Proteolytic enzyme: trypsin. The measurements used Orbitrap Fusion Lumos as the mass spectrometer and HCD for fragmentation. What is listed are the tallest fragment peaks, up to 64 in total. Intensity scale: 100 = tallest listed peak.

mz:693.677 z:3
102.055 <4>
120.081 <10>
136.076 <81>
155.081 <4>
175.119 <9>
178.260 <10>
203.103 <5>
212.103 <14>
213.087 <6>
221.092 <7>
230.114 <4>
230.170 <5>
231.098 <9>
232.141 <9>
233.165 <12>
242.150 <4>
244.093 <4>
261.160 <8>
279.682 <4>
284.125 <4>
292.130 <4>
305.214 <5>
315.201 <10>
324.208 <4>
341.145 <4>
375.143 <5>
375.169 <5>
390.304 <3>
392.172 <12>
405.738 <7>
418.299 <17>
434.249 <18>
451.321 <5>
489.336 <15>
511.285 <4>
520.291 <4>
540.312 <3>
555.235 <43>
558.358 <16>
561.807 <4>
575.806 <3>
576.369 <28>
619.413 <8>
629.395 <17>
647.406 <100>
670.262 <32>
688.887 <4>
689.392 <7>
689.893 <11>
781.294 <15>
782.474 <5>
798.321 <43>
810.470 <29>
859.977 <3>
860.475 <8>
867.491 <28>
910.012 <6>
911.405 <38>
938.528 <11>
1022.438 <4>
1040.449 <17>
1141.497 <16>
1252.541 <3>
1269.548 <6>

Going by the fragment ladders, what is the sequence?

The neutral mass of the precursor (m/z 693.677, 3+) is 2078.009 Da.

Reading the y ions from the C-terminus, with water plus a proton (19.018) as the start:
y1 175.119: +156.101 = R
y2 232.141: +57.022 = G
y3 392.172: +160.031 = C(+57.02)
y4 555.235: +163.063 = Y
y5 670.262: +115.027 = D
y6 798.321: +128.059 = Q
y7 911.405: +113.084 = L/I
y8 1040.449: +129.044 = E
y9 1141.497: +101.048 = T
y(n) 1269.548: +128.051 = maybe Q, or A + G; order not shown
Last y -> MH+ (whole peptide): 809.47 = an open gap

b ladder as read from the N-terminus, with a proton (1.007) as the base:
b1 418.299: +417.292 = L/I with the terminal +304.21
b2 489.336: +71.037 = A
b3 576.369: +87.033 = S
b4 647.406: +71.037 = A
b5 810.470: +163.064 = Y
b6 867.491: +57.021 = G
b7 938.528: +71.037 = A

Peptide: [+304.2071]-LASAYGATELQDYC[+57.0215]GR | calculated mass: 2078.006 Da. Telling L from I takes more than these masses.

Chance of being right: 99%
Peak assignments:
  175.119 y1
  232.141 y2
  392.172 y3
  555.235 y4
  670.262 y5
  798.321 y6
  911.405 y7
  1040.449 y8
  1141.497 y9
  1269.548 y11
  418.299 b1
  489.336 b2
  576.369 b3
  647.406 b4
  810.470 b5
  867.491 b6
  938.528 b7
  375.143 y3-NH3
  781.294 y6-NH3
  1022.438 y8-H2O
  558.358 b3-H2O
  629.395 b4-H2O
  390.304 a1
  619.413 a4
  782.474 a5
  203.103 internal TE-CO
  212.103 internal ASA-H2O
  213.087 internal TE-H2O
  221.092 internal YG
  230.114 internal ASA
  231.098 internal TE
  242.150 internal LQ
  244.093 internal QD
  292.130 internal AYG
  102.055 imm E
  136.076 imm Y
  305.214 whole tag